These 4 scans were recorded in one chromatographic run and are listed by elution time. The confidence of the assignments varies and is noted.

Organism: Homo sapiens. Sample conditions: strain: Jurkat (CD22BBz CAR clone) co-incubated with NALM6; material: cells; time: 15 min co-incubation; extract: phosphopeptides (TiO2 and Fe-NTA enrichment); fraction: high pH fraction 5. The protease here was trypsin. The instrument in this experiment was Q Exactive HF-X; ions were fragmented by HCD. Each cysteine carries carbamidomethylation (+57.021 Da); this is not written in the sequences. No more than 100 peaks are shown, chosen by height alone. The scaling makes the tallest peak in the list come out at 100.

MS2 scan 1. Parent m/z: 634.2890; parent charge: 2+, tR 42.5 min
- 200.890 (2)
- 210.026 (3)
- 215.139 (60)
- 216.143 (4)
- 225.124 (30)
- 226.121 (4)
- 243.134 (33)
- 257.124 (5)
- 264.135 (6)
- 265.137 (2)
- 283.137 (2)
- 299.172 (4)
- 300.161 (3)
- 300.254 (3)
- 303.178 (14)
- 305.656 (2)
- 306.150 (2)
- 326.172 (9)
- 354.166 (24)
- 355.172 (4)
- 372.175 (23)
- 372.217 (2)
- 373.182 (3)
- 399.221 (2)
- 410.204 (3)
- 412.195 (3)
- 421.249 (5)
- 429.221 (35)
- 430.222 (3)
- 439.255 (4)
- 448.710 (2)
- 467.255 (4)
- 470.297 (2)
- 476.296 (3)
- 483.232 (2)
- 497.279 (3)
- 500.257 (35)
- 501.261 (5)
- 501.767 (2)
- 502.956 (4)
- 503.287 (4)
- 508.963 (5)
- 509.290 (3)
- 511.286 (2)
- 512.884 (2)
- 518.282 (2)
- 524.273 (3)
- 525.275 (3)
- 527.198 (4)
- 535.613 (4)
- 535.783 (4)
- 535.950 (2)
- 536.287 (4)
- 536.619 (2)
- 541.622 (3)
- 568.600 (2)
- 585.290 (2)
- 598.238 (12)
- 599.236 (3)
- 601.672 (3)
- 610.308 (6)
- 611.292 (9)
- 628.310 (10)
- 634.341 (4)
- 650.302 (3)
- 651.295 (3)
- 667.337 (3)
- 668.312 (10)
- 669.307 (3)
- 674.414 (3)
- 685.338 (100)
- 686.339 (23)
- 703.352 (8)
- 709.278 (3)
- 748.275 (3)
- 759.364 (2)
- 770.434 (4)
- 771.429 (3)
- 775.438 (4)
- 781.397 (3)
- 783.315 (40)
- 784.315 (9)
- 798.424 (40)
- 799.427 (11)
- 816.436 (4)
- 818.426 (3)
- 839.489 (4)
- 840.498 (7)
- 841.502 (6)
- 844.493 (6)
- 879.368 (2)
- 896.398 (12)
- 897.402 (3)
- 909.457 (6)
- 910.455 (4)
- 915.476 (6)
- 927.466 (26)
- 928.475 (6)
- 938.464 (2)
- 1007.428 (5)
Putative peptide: ELEIGQAGS[Phospho]QR
P(correct): 99%
Other possibilities: n/a
Elemental formula: C48H83N16O22P
Matched intensity: 71%
Protein: Condensin complex subunit 1 (NCAPD2, Q15021)
Order not fixed by the main ion series: E1-L2, G5-Q6, G8-S9, Q10-R11
Peak labels:
- 215.139: a2
- 216.143: a2 13C
- 225.124: b2-H2O
- 243.134: b2
- 257.124: int(GQA)
- 299.172: int(IGQ)
- 303.178: y2
- 354.166: b3-H2O
- 355.172: b3-H2O 13C
- 372.175: b3
- 373.182: b3 13C
- 429.221: y4-H3PO4
- 430.222: y4-H3PO4 13C
- 467.255: b4-H2O
- 500.257: y5-H3PO4
- 501.261: y5-H3PO4 13C
- 524.273: b5-H2O
- 527.198: y4
- 598.238: y5
- 599.236: y5 13C
- 628.310: y6-H3PO4
- 685.338: y7-H3PO4
- 686.339: y7-H3PO4 13C
- 783.315: y7
- 784.315: y7 13C
- 798.424: y8-H3PO4
- 799.427: y8-H3PO4 13C
- 879.368: y8-NH3
- 896.398: y8
- 897.402: y8 13C
- 927.466: y9-H3PO4
- 928.475: y9-H3PO4 13C
- 1007.428: y9-H2O

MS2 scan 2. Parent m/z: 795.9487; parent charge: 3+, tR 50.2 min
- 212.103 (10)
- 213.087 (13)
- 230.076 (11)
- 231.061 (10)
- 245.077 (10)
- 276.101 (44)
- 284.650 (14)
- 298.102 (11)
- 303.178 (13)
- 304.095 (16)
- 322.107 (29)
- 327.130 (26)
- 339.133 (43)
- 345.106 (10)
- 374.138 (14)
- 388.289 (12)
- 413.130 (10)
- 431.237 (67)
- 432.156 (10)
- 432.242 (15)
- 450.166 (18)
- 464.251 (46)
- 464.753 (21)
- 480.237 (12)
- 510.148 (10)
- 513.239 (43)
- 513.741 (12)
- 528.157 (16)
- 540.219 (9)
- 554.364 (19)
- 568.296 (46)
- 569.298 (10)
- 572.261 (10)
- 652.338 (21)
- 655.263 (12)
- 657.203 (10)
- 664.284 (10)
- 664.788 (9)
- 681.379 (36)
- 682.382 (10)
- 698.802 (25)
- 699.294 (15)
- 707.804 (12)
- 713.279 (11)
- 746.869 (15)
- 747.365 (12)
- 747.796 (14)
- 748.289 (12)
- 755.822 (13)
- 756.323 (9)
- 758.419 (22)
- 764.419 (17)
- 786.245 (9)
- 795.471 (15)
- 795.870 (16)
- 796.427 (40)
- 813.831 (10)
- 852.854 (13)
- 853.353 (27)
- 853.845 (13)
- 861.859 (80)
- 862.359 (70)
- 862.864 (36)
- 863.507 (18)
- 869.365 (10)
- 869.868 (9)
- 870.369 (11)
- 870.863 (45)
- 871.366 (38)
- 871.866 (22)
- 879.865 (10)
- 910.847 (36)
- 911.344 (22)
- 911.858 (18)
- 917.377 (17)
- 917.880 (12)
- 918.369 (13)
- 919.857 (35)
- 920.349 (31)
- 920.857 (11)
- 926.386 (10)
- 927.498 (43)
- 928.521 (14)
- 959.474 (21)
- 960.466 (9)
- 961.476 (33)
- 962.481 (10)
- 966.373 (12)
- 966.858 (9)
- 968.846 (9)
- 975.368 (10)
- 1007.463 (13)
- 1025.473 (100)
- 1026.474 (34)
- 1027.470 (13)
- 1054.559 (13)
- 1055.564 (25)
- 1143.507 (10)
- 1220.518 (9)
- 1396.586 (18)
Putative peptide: SSM[Oxidation]QPDNSS[Phospho]DS[Phospho]DYDLHGAQR
P(correct): 60%
Other possibilities: SSM[Oxidation]QPDNS[Phospho]SDS[Phospho]DYDLHGAQR 40%
Protein: T-cell surface glycoprotein CD5 (CD5, P06127)
Peak labels, assuming the first:
- 284.650: y5^2+
- 303.178: y2
- 304.095: b3-H2O
- 322.107: b3
- 327.130: int(PDN)
- 431.237: y4
- 432.156: b4-H2O
- 432.242: y4 13C
- 450.166: b4
- 480.237: y8^2+
- 568.296: y5
- 569.298: y5 13C
- 572.261: y10-H3PO4^2+
- 681.379: y6
- 682.382: y6 13C
- 713.279: y12-H3PO4^2+
- 919.857: y16-H3PO4^2+
- 959.474: y8
- 968.846: y16^2+

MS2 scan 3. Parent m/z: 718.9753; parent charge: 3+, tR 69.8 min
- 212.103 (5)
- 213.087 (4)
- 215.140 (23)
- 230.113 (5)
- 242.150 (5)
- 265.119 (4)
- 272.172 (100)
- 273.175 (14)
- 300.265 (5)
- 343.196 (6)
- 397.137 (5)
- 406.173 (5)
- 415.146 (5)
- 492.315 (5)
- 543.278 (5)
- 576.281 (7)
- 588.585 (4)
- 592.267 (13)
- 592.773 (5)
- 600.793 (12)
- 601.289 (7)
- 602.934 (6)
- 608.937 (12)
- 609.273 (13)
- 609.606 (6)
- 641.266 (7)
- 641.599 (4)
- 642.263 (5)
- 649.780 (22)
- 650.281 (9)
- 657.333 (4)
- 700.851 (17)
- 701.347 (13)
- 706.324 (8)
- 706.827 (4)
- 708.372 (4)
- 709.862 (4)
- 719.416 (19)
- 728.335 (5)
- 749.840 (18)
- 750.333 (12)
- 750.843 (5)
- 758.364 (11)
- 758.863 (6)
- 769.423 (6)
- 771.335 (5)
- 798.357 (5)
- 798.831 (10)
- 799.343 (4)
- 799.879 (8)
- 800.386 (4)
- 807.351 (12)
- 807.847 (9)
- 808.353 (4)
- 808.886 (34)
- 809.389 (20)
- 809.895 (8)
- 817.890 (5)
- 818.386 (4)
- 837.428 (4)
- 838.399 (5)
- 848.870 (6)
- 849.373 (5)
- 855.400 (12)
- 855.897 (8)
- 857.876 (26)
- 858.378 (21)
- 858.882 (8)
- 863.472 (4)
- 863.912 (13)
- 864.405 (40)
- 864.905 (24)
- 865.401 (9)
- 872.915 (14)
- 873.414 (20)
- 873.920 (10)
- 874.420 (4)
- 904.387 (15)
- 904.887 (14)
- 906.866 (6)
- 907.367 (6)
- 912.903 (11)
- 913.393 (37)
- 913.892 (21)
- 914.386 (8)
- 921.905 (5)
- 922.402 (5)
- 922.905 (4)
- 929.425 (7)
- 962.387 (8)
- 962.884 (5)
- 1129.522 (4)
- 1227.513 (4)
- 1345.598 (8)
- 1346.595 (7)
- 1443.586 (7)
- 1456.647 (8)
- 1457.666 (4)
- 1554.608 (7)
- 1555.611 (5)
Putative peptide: TLQTDSIDS[Phospho]FETQRT[Phospho]PR
P(correct): 95%
Other possibilities: n/a
Elemental formula: C83H137N25O38P2
Matched intensity: 35%
Protein: Retinoblastoma-associated protein (RB1, P06400)
Order not fixed by the main ion series: T1-L2, T4-D5, S6-D8, S9-E11, T12-T15, P16-R17
Peak labels:
- 215.140: b2
- 272.172: y2
- 273.175: y2 13C
- 343.196: b3
- 592.267: y4-NH3
- 641.266: y9^2+
- 649.780: y10-H3PO4^2+
- 650.281: y10-H3PO4^2+ 13C
- 706.324: y11-H3PO4^2+
- 706.827: y11-H3PO4^2+ 13C
- 749.840: y12-H3PO4^2+
- 798.831: y12^2+
- 807.351: y13-H3PO4^2+
- 807.847: y13-H3PO4^2+ 13C
- 808.353: y13-H3PO4^2+ 13C2
- 838.399: y6
- 857.876: y14-H3PO4^2+
- 858.378: y14-H3PO4^2+ 13C
- 858.882: y14-H3PO4^2+ 13C2
- 906.866: y14^2+
- 907.367: y14^2+ 13C
- 921.905: y15-H3PO4^2+
- 922.402: y15-H3PO4^2+ 13C
- 922.905: y15-H3PO4^2+ 13C2
- 962.387: y15-NH3^2+
- 962.884: y15-NH3^2+ 13C

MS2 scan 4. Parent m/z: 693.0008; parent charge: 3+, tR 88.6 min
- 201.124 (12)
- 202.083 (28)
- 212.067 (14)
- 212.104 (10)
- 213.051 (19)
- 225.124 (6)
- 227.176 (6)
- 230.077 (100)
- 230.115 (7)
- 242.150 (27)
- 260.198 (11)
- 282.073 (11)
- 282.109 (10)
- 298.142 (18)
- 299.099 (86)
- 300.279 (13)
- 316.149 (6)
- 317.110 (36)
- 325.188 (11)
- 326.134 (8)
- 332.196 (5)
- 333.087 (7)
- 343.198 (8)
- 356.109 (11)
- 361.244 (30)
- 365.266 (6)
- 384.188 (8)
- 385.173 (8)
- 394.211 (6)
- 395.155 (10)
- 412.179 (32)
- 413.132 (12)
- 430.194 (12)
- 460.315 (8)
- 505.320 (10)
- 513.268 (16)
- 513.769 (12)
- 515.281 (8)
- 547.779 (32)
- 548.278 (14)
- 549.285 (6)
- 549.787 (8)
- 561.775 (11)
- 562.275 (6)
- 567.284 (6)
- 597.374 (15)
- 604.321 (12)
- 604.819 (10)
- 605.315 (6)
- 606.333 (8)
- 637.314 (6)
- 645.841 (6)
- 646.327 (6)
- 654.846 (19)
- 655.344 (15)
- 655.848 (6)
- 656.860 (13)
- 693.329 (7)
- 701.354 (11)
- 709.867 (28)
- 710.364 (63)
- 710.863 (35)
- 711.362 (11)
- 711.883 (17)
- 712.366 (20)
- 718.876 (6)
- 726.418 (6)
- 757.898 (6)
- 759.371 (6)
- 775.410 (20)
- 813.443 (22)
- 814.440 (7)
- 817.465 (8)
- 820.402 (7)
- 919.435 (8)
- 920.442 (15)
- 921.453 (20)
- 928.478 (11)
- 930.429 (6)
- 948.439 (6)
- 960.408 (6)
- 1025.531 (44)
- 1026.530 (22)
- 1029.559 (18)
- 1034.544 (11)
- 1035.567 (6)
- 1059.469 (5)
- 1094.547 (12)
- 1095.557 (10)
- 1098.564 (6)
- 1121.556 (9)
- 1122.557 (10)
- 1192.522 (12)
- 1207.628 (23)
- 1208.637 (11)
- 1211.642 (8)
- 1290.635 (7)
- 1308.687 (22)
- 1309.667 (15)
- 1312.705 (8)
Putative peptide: NDSLLQTLS[Phospho]PDSEHVTLK
P(correct): 99%
Other possibilities: n/a
Elemental formula: C85H142N23O35P
Matched intensity: 59%
Protein: A-kinase anchor protein 9 (AKAP9, Q99996)
Order not fixed by the main ion series: N1-D2, L5-L8, L17-K18
Peak labels:
- 201.124: int(SL)
- 202.083: a2
- 212.067: b2-H2O
- 212.104: int(QT-H2O)
- 213.051: b2-NH3
- 227.176: int(LL)
- 230.077: b2
- 230.115: int(QT)
- 242.150: int(LQ)
- 260.198: y2
- 298.142: int(DSL-H2O)
- 299.099: b3-H2O
- 316.149: int(DSL)
- 317.110: b3
- 325.188: int(LQT-H2O)
- 343.198: int(LQT)
- 361.244: y3
- 412.179: b4-H2O
- 430.194: b4
- 460.315: y4
- 513.268: y9^2+
- 513.769: y9^2+ 13C
- 547.779: y10-H3PO4^2+
- 548.278: y10-H3PO4^2+ 13C
- 597.374: y5
- 604.321: y11-H3PO4^2+
- 604.819: y11-H3PO4^2+ 13C
- 654.846: y12-H3PO4^2+
- 655.344: y12-H3PO4^2+ 13C
- 655.848: y12-H3PO4^2+ 13C2
- 718.876: y13-H3PO4^2+
- 726.418: y6
- 775.410: y14-H3PO4^2+
- 813.443: y7
- 814.440: y7 13C
- 928.478: y8
- 1025.531: y9
- 1026.530: y9 13C
- 1094.547: y10-H3PO4
- 1095.557: y10-H3PO4 13C
- 1192.522: y10
- 1207.628: y11-H3PO4
- 1208.637: y11-H3PO4 13C
- 1308.687: y12-H3PO4